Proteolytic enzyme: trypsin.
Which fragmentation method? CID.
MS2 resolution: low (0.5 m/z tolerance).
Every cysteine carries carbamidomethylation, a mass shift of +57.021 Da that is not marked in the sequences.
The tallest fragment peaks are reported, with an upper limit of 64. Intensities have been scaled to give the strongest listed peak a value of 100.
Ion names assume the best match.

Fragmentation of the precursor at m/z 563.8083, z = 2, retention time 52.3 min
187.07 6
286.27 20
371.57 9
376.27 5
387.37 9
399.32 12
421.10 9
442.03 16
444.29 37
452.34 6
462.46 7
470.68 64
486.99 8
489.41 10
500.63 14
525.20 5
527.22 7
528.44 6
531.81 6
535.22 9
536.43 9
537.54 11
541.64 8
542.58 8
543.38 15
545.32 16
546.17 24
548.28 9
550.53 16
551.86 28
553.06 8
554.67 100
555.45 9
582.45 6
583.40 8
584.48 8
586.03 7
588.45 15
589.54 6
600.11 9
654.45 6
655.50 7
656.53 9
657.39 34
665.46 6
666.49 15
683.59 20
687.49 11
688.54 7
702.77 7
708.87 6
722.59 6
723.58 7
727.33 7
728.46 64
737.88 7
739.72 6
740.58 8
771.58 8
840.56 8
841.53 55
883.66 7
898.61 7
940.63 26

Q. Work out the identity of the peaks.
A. 187.07 b2; 286.27 b3; 387.37 y3; 399.32 b4; 444.29 y4; 452.34 b5-H2O; 470.68 y9^2+; 543.38 y5; 554.67 precursor-H2O^2+; 655.50 a7; 657.39 y6; 665.46 b7-H2O; 666.49 b7-NH3; 683.59 b7; 722.59 b8-H2O; 723.58 b8-NH3; 728.46 y7; 740.58 b8; 841.53 y8; 940.63 y9

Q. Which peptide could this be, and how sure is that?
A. SVVIANVGDSR(+10.01)
Probability: 0.99

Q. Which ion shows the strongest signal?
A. The signal at m/z 554.67 corresponds to precursor-H2O^2+, namely the whole peptide after loss of water.

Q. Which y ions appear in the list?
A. y3, y4, y5, y6, y7, y8 and y9.

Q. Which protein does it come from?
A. protein-serine/threonine phosphatase (NWMN_1129, A0A0H3K886), residues 112 to 122.

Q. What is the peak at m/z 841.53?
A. Peak m/z 841.53 -> y8: the last 8 residues (IANVGDSR), charge 1+.